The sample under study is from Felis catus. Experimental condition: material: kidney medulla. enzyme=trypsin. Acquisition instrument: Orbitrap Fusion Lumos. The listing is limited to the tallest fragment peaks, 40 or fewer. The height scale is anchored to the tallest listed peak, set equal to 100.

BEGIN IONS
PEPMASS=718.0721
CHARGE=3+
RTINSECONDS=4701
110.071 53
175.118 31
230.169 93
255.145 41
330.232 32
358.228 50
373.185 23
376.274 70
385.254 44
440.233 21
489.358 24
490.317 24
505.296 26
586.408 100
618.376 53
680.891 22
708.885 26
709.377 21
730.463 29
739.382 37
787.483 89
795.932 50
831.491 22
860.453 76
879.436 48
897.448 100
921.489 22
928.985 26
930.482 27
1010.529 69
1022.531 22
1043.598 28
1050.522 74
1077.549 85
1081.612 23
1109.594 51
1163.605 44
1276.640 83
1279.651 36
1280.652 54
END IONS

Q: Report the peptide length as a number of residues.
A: 17 residues long.

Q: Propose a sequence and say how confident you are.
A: [TMT6plex]-TSTGYGTLVQQGGSPIK[TMT6plex]
Reliability: 99%

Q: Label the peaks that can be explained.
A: 376.274: y1, 489.358: y2, 586.408: y3, 730.463: y5, 787.483: y6, 1043.598: y8, 739.382: b5, 897.448: b7, 1010.529: b8, 1109.594: b9, 879.436: b7-H2O, 230.169: intact tag

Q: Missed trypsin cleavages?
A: Missed sites: 0.

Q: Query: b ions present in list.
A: b5, b7, b8 and b9.